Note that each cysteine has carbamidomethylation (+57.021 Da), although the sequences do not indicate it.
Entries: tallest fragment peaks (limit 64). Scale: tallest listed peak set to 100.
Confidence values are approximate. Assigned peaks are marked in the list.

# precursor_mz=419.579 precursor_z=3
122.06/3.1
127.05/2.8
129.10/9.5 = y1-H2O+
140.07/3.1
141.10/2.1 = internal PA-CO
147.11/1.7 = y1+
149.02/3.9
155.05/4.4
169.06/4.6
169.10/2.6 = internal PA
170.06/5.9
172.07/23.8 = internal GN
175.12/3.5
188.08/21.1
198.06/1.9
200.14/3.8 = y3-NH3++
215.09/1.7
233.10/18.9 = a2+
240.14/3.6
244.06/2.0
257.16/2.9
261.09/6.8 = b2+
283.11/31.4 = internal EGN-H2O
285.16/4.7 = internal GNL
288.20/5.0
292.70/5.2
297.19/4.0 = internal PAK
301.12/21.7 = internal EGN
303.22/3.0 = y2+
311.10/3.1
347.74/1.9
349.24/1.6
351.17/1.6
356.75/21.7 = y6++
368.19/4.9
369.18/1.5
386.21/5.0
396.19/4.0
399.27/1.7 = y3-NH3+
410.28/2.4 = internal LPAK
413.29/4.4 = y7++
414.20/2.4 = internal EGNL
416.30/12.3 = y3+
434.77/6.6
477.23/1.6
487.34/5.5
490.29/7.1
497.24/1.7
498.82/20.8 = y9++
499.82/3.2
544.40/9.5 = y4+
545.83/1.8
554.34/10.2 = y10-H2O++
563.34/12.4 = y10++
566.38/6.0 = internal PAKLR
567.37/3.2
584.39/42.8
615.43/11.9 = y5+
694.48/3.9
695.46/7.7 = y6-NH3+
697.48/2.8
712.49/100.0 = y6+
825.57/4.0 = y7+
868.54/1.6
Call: MEGNLPAKLRK (0.99)
Modified residues: none
Formula: C54H97N17O15S
Intensity explained: 67%
Bonds covered: 9 of 10
Organism: Homo sapiens
Measured neutral mass: 1255.715 Da
Residues the ladder does not order: G3-N4

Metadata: The specimen is from Homo sapiens. Enzyme used for proteolysis: trypsin. The experiment used HCD for fragmentation.